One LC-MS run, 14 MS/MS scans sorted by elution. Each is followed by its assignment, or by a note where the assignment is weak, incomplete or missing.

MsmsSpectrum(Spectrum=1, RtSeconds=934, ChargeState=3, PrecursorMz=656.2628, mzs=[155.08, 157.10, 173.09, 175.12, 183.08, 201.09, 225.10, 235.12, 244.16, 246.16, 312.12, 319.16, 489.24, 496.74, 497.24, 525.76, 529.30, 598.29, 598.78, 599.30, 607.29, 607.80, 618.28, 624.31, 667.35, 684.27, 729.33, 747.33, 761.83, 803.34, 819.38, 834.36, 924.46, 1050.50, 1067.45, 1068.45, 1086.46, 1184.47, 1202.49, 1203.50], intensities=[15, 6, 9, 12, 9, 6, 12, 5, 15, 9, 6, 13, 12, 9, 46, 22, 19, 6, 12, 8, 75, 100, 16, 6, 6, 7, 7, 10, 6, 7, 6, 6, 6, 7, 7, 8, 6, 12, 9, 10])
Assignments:
175.12  y1+
246.16  y2+
489.24  y4+
618.28  y5+
747.33  y6+
834.36  y7+
201.09  b2+
1202.49  y11-H3PO4+
183.08  b2-H2O+
312.12  b3-H2O+
173.09  a2+
1203.50  y11-H3PO4+ isotope
Peptide: EAELSHPSS(+79.97)DSEENEAR, about even, 40%; or EAELSHPS(+79.97)SDSEENEAR, less likely, 35%; or EAELS(+79.97)HPSSDSEENEAR, less likely, 20%

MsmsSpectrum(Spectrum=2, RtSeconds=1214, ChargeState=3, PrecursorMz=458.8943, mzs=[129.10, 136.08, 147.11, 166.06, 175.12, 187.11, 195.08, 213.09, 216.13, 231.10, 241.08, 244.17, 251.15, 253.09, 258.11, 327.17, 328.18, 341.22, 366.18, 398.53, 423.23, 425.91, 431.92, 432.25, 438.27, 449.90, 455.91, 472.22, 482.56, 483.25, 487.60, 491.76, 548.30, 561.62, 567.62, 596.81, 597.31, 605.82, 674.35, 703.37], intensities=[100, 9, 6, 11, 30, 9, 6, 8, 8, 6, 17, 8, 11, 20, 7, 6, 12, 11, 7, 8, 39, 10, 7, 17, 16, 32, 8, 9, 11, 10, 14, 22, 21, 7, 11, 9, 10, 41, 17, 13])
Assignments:
147.11  y1+
244.17  y2+
341.22  y3+
438.27  y4+
129.10  y1-H2O+
597.31  b7-H3PO4+
Peptide: KGTS(+79.97)PGSELPPPK, about even, 50%; or KGTSPGS(+79.97)ELPPPK, less likely, 30%; or KGT(+79.97)SPGSELPPPK, less likely, 5%

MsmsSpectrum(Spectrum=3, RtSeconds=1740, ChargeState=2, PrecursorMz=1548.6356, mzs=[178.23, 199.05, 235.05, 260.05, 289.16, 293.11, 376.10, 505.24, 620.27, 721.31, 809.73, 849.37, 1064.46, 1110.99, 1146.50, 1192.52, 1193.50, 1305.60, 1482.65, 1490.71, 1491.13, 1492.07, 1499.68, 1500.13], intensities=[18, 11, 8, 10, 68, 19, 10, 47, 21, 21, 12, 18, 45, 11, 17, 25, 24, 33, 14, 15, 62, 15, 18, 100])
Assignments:
289.16  y3+
505.24  y5+
620.27  y6+
721.31  y7+
849.37  y8+
1064.46  y10+
1192.52  y11+
1305.60  y12+
293.11  b2+
Peptide: EYVSNDATQS(+79.97)DDEEKLQSQQTDTDGGR, less likely, 35%; or EYVS(+79.97)NDATQSDDEEKLQSQQTDTDGGR, less likely, 30%; or EYVSNDAT(+79.97)QSDDEEKLQSQQTDTDGGR, less likely, 15%

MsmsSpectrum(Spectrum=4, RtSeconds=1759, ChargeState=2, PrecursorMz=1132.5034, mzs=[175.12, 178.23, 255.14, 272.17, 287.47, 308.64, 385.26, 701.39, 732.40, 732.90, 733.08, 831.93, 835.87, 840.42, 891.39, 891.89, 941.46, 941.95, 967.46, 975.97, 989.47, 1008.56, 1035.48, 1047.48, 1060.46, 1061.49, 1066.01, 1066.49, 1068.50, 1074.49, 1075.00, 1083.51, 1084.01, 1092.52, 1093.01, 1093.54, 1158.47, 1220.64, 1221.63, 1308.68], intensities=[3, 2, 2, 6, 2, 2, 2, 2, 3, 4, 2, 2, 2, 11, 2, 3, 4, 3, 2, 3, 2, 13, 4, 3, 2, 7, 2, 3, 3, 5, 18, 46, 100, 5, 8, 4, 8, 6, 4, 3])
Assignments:
175.12  y1+
272.17  y2+
385.26  y3+
701.39  y6+
1008.56  y9+
1220.64  y11+
732.40  y13++
840.42  y15++
941.46  y17++
255.14  y2-NH3+
831.93  y15-NH3++
975.97  y18-H3PO4++
1158.47  b11-H3PO4+
891.39  b17-H3PO4++
1083.51  prec-H3PO4++
732.90  y13++ isotope
891.89  b17-H3PO4++ isotope
1084.01  prec-H3PO4++ isotope
Peptide: TNS(+79.97)SDSERSPDLGHSTQIPR, more likely than not, 70%; or TNSS(+79.97)DSERSPDLGHSTQIPR, less likely, 20%; or T(+79.97)NSSDSERSPDLGHSTQIPR, less likely, 5%

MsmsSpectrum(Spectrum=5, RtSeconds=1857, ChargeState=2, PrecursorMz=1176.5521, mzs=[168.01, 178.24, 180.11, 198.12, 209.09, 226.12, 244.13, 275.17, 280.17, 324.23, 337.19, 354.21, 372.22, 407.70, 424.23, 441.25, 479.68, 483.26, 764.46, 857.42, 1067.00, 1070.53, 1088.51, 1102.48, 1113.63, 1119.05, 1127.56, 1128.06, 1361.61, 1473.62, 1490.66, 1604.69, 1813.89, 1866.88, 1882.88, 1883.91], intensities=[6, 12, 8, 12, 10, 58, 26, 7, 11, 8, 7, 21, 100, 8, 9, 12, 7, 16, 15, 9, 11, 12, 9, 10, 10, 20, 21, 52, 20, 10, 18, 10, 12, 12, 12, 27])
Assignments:
275.17  y2+
857.42  y7+
1361.61  y12+
1490.66  y13+
1813.89  y16+
1119.05  y19++
244.13  b2+
372.22  b3+
483.26  y4-NH3+
1473.62  y13-NH3+
226.12  b2-H2O+
354.21  b3-H2O+
441.25  b4-H3PO4+
764.46  b7-H3PO4+
1882.88  b17-H3PO4+
1127.56  prec-H3PO4++
1128.06  prec-H3PO4++ isotope
Peptide: DKKS(+79.97)PLIESTANMENNQPQK, almost certain, 99%
Mass error: +2.9 ppm; Matched intensity: 68%

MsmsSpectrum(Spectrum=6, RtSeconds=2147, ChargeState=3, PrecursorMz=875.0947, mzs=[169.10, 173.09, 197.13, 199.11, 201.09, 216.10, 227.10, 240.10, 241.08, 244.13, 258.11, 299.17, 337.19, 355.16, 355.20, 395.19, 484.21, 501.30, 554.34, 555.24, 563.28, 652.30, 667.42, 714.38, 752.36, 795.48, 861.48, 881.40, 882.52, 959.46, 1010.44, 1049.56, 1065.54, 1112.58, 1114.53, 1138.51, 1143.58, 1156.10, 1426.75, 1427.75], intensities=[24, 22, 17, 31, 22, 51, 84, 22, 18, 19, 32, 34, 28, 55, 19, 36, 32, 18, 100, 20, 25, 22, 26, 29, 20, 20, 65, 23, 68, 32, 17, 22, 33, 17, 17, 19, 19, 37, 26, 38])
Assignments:
554.34  y5+
667.42  y6+
795.48  y7+
882.52  y8+
216.10  b2+
Peptide: SQSGS(+79.97)PVRYQQETNVSQLPGRPK, less likely, 30%; or SQS(+79.97)GSPVRYQQETNVSQLPGRPK, less likely, 15%; or SQSGSPVRY(+79.97)QQETNVSQLPGRPK, less likely, 5%; or SQSGSPVRYQQET(+79.97)NVSQLPGRPK, less likely, 5%; or something else, about even, 45%

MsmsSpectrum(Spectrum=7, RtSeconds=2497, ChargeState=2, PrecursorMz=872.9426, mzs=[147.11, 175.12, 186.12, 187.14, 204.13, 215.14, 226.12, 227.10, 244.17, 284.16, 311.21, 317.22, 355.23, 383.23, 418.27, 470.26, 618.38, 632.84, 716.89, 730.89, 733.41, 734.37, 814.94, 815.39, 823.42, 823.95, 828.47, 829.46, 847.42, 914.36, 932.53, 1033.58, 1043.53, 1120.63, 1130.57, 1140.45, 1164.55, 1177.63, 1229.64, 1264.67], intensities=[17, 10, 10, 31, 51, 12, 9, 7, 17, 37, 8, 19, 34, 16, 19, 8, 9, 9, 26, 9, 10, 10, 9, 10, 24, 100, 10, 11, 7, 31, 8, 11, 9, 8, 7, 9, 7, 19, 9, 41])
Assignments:
147.11  y1+
204.13  y2+
317.22  y3+
418.27  y4+
618.38  y6+
733.41  y7+
932.53  y9+
1033.58  y10+
1120.63  y11+
1177.63  y12+
1264.67  y13+
632.84  y13++
215.14  b2+
186.12  y2-H2O+
716.89  y15-H3PO4++
284.16  b3-H3PO4+
383.23  b4-H3PO4+
470.26  b5-H3PO4+
1130.57  b12-H3PO4+
1229.64  b13-H3PO4+
187.14  a2+
823.95  prec-H3PO4++
Peptide: TIS(+79.97)VSGSTAKDTVTIGK, almost certain, 99%
Mass error: +2.9 ppm; Matched intensity: 67%

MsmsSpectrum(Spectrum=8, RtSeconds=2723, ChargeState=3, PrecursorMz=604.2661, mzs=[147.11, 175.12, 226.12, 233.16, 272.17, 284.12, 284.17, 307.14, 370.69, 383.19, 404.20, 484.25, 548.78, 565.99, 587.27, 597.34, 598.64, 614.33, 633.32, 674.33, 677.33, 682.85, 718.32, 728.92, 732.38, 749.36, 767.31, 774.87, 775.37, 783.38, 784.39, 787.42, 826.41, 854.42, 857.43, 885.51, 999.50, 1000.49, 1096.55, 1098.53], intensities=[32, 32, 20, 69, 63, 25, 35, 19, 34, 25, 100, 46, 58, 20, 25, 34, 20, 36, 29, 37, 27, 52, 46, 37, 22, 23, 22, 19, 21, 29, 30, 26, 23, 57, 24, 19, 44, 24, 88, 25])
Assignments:
147.11  y1+
284.17  y2+
484.25  y4+
597.34  y5+
767.31  y13-NH3++
783.38  y14-H3PO4++
233.16  a2+
Peptide: FLQDHGSDS(+79.97)FLAEHK, about even, 50%; or FLQDHGS(+79.97)DSFLAEHK, about even, 40%
Further peaks fit a co-eluting peptide: KLDDDKPPDIC(+57.02)LEPR [z=3] - y1+ 175.12, y2+ 272.17, b5+ 587.27, y5+ 674.33, y6+ 787.42, y9+ 1096.55

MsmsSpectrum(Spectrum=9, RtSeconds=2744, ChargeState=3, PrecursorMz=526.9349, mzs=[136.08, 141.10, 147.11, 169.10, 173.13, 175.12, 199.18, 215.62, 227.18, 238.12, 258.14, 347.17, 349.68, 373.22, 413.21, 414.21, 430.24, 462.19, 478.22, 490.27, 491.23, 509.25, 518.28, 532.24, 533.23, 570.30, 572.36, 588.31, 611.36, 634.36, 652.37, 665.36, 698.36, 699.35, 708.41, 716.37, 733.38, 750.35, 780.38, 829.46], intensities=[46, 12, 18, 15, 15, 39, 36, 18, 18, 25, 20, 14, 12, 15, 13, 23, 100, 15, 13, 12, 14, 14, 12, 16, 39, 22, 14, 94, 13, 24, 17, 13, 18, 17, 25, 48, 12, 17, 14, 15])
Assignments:
175.12  y1+
430.24  y4+
215.62  y4++
588.31  y6+
716.37  y7+
829.46  y8+
227.18  b2+
750.35  b7+
413.21  y4-NH3+
570.30  y6-H2O+
698.36  y7-H2O+
699.35  y7-NH3+
349.68  y7-H2O++
490.27  y10-H2O++
652.37  b7-H3PO4+
199.18  a2+
141.10  internal PA-CO
169.10  internal PA
Peptide: LLSTS(+79.97)PALQGTPASR, more likely than not, 65%; or LLS(+79.97)TSPALQGTPASR, less likely, 10%; or LLST(+79.97)SPALQGTPASR, less likely, 10%

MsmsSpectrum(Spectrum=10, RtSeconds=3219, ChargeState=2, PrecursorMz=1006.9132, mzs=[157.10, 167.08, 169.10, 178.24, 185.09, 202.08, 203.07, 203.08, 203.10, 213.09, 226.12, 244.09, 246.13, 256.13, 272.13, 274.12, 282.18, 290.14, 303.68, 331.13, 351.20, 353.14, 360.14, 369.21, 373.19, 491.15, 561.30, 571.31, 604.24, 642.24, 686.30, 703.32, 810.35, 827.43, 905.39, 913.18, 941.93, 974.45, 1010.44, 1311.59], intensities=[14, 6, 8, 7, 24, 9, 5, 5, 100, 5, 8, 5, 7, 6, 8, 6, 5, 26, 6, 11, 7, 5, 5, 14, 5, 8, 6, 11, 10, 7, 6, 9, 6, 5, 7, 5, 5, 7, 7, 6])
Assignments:
203.10  y2+
290.14  y3+
571.31  y6+
202.08  b2+
331.13  b3+
491.15  b4+
604.24  b5+
703.32  b6+
185.09  y2-H2O+
272.13  y3-H2O+
169.10  internal PA
203.07  internal SD
244.09  internal NE
246.13  internal C(+57.02)L-CO
256.13  internal SPA
274.12  internal C(+57.02)L
282.18  internal PAL
369.21  internal SPAL
373.19  internal C(+57.02)LV
Peptide: SNEC(+57.02)LVSDS(+79.97)PEGSPALSPS, about even, 45%; or SNEC(+57.02)LVSDSPEGS(+79.97)PALSPS, about even, 45%; or something else, less likely, 10%

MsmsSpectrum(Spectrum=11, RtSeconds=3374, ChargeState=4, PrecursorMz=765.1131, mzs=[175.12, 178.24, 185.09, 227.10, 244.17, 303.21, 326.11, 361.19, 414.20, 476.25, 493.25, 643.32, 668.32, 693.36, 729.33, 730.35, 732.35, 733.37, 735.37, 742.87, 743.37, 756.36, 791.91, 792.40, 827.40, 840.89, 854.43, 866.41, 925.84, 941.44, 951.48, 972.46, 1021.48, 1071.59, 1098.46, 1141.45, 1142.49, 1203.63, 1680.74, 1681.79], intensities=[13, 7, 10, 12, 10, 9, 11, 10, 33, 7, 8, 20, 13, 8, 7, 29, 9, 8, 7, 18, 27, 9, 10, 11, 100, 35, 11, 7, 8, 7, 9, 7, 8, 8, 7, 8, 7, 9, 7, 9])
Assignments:
175.12  y1+
643.32  y7+
730.35  y8+
827.40  y9+
414.20  y9++
840.89  b17++
791.91  b17-H3PO4++
185.09  internal PS
227.10  internal PE
Peptide: SSGNPS(+79.97)PPALGEGPRPVPPPC(+57.02)VPSGGGAPER, about even, 40%; or SS(+79.97)GNPSPPALGEGPRPVPPPC(+57.02)VPSGGGAPER, less likely, 10%; or S(+79.97)SGNPSPPALGEGPRPVPPPC(+57.02)VPSGGGAPER, less likely, 10%; or something else, about even, 40%

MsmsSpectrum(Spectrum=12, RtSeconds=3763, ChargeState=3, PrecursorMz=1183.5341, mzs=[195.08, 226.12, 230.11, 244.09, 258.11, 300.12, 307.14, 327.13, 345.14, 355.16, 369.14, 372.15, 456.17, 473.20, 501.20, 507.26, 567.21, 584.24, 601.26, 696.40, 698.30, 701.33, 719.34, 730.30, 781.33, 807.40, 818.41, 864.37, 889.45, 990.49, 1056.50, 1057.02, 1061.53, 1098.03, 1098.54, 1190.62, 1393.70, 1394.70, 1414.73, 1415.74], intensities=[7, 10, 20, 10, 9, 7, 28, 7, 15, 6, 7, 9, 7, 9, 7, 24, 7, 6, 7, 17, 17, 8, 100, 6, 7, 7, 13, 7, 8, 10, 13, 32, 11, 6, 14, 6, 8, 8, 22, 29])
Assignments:
307.14  y2+
507.26  y4+
719.34  y6+
818.41  y7+
889.45  y8+
990.49  y9+
1061.53  y10+
1414.73  y13+
230.11  b2+
345.14  b3+
473.20  b4+
601.26  b5+
730.30  b6+
701.33  y6-H2O+
1098.03  y21-H3PO4++
327.13  b3-H2O+
456.17  b4-NH3+
226.12  internal PQ
244.09  internal QD
258.11  internal QE
300.12  internal PDS
355.16  internal PGAE
372.15  internal QDQ
501.20  internal DQQE
1098.54  y21-H3PO4++ isotope
1415.74  y13+ isotope
Peptide: TQDQQEYYVTT(+79.97)PGAEVEDPQKATAVPDSLC(+57.02)K, more likely than not, 80%; or TQDQQEYY(+79.97)VTTPGAEVEDPQKATAVPDSLC(+57.02)K, less likely, 5%; or TQDQQEY(+79.97)YVTTPGAEVEDPQKATAVPDSLC(+57.02)K, less likely, 5%

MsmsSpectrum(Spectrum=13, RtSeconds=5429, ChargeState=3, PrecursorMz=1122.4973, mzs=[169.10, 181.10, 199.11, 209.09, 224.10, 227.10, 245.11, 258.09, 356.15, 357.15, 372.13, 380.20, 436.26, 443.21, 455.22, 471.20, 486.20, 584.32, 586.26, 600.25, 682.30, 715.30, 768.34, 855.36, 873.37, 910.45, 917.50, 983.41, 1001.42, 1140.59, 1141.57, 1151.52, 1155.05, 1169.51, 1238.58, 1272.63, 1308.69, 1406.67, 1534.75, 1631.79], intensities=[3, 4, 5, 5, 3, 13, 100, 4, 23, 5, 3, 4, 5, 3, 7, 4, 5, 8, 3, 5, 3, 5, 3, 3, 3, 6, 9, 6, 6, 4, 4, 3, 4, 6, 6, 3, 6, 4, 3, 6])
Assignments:
245.11  y2+
372.13  b4+
471.20  b5+
600.25  b6+
873.37  b8+
1001.42  b10+
1169.51  b12+
227.10  y2-H2O+
356.15  y3-H2O+
586.26  y5-H2O+
715.30  y6-H2O+
855.36  b8-H2O+
983.41  b10-H2O+
1155.05  b23-H3PO4++
443.21  a5+
169.10  internal AP
258.09  internal PC(+57.02)
436.26  internal PPLQ
455.22  internal PEEV
486.20  internal PC(+57.02)VE
Peptide: GGPC(+57.02)VESWGAPAPGS(+79.97)PPRMPPLQPEEVMEPE, highly likely, 90%
Mass error: +2.9 ppm; Matched intensity: 69%

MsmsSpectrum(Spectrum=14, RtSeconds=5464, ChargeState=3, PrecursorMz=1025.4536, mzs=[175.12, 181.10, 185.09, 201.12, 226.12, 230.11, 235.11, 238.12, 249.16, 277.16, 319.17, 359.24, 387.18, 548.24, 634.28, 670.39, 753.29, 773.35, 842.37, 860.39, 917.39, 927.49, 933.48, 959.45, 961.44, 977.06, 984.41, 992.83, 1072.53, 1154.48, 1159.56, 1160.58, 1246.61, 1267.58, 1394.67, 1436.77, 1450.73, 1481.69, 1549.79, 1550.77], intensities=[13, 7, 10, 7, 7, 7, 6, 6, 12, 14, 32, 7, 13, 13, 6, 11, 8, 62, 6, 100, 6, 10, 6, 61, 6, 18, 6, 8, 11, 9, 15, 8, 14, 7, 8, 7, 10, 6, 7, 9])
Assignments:
175.12  y1+
319.17  y3+
548.24  y6+
773.35  y8+
387.18  y8++
860.39  y9+
959.45  y10+
1072.53  y11+
1159.56  y12+
1246.61  y13+
277.16  b2+
984.41  b8+
842.37  y9-H2O+
1154.48  b10-H3PO4+
1267.58  b11-H3PO4+
249.16  a2+
185.09  internal SP
201.12  internal IS
226.12  internal PQ
230.11  internal SAA
235.11  internal SF
Peptide: IYIDS(+79.97)PTNTS(+79.97)ISAASFSSLVSPQGGDGSR, about even, 40%; or IYIDS(+79.97)PTNT(+79.97)SISAASFSSLVSPQGGDGSR, less likely, 20%; or IYIDS(+79.97)PT(+79.97)NTSISAASFSSLVSPQGGDGSR, less likely, 10%; or IYIDS(+79.97)PTNTSISAAS(+79.97)FSSLVSPQGGDGSR, less likely, 10%; or something else, less likely, 20%

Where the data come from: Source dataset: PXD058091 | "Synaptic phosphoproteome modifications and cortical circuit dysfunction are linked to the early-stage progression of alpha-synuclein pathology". The analysed material came from Mus musculus. The sample: strain: C57; material: sensorimotor cortex homogenate; treatment: alpha-synuclein preformed fibrils; time: 3 months post-injection; extract: phosphopeptide enrichment (PolyMAC). The peptides result from digestion with trypsin. Spectra were acquired by HCD fragmentation; the instrument was Orbitrap Fusion Lumos.